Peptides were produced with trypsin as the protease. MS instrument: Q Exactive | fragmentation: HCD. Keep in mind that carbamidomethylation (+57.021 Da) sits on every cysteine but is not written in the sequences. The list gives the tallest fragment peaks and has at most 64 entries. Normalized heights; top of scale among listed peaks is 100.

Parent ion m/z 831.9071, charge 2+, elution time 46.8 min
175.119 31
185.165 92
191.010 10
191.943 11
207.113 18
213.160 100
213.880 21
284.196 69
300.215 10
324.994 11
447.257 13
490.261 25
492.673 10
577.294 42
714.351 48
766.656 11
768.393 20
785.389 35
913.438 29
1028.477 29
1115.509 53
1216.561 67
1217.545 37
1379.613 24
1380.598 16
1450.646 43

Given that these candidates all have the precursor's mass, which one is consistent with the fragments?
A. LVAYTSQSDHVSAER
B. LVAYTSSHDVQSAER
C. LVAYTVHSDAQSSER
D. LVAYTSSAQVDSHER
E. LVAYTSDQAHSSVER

Candidate E, LVAYTSDQAHSSVER. Per candidate, the matched b and y ions number 9 for A, 9 for B, 8 for C, 9 for D and 14 for E.

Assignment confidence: 0.99
Explained peaks: 213.16 = b2 | 185.17 = a2 | 284.20 = b3 | 1216.56 = y11 | 1115.51 = y10 | 714.35 = y6 | 1450.65 = y13 | 577.29 = y5 | 785.39 = y7 | 175.12 = y1 | 913.44 = y8 | 1028.48 = y9 | 490.26 = y4 | 1379.61 = y12 | 447.26 = b4